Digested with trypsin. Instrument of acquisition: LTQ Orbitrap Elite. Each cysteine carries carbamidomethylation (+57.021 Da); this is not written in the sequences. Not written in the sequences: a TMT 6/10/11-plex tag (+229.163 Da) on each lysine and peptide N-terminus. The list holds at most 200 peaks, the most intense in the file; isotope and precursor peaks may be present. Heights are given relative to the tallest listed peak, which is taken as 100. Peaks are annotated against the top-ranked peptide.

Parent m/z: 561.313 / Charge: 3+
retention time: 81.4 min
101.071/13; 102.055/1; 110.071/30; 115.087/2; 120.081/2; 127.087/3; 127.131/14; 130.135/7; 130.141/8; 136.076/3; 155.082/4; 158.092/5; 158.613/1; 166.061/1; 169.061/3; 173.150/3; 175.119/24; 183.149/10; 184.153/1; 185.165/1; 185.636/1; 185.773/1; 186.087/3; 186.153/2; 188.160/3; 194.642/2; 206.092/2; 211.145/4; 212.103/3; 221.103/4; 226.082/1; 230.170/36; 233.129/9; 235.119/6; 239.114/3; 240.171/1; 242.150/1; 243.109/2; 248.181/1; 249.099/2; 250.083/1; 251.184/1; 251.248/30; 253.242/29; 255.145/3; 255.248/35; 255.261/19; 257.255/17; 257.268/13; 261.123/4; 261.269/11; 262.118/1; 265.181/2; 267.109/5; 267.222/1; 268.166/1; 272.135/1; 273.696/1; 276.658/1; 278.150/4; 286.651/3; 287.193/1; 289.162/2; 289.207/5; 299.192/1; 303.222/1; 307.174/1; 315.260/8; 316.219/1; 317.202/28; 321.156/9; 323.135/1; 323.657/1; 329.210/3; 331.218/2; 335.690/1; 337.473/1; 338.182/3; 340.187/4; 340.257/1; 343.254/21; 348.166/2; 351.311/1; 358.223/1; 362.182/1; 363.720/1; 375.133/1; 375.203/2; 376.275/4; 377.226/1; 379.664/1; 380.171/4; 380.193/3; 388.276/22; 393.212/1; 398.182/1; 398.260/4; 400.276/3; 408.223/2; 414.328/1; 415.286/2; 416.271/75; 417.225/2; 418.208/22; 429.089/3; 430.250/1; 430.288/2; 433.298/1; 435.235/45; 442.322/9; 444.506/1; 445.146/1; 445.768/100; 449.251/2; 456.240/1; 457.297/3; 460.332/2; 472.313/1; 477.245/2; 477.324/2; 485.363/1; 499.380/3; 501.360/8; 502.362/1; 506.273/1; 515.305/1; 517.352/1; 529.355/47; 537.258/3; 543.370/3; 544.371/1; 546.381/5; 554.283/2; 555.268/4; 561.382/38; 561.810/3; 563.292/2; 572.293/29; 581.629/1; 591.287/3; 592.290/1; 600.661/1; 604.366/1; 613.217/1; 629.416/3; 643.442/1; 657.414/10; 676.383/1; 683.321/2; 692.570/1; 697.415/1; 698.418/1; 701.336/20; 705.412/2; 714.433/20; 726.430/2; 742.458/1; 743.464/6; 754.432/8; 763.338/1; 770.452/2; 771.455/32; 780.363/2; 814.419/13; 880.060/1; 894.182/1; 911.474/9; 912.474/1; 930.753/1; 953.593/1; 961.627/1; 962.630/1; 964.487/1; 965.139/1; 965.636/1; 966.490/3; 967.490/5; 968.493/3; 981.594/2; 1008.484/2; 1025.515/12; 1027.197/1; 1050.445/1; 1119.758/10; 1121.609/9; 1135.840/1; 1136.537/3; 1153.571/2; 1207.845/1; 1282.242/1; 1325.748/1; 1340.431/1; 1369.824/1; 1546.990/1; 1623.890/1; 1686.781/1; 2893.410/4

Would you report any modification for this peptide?
None.

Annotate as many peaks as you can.
175.12 y1 +R | 338.18 y2 +Y | 435.24 y3 +P | 572.29 y4 +H | 286.65 y4^2 | 701.34 y5 +E | 814.42 y6 +L | 911.47 y7 +P | 456.24 y7^2 | 1025.52 y9 +GG | 1153.57 y10 +Q | 317.20 b1 +S | 416.27 b2 +V | 529.36 b3 +I | 657.41 b4 +Q | 714.43 b5 +G | 771.46 b6 +G | 981.59 b8 +PL | 158.09 y1-NH3 | 321.16 y2-NH3 | 417.23 y3-H2O | 418.21 y3-NH3 | 554.28 y4-H2O | 555.27 y4-NH3 | 683.32 y5-H2O | 1008.48 y9-NH3 | 398.26 b2-H2O | 697.42 b5-NH3 | 754.43 b6-NH3 | 289.21 a1 | 388.28 a2 | 501.36 a3 | 629.42 a4 | 743.46 a6 | 953.59 a8 | 127.09 int(GP-CO) | 155.08 int(GP) | 183.15 int(PL-CO) | 186.09 int(QG) | 211.15 int(PL) | 212.10 int(GGP) | 233.13 int(PY-CO) | 235.12 int(HP) | 239.11 int(EH-CO) | 242.15 int(IQ) | 243.11 int(QGG) | 249.10 int(EH-H2O) | 261.12 int(PY) | 267.11 int(EH) | 268.17 int(GPL) | 340.19 int(PLE) | 362.18 int(LEH-H2O) | 380.19 int(LEH) | 398.18 int(HPY) | 477.25 int(PLEH) | 101.07 Imm-Q | 102.06 Imm-E | 110.07 Imm-H | 136.08 Imm-Y | 230.17 tag ion | 127.13 tag reporter | 130.14 tag reporter | 130.14 tag reporter | 184.15 int(PL-CO) M+1 | 502.36 a3 M+1 | 698.42 b5-NH3 M+1 | 912.47 y7 M+1

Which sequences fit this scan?
SVIQGGPLEHPYR (confident)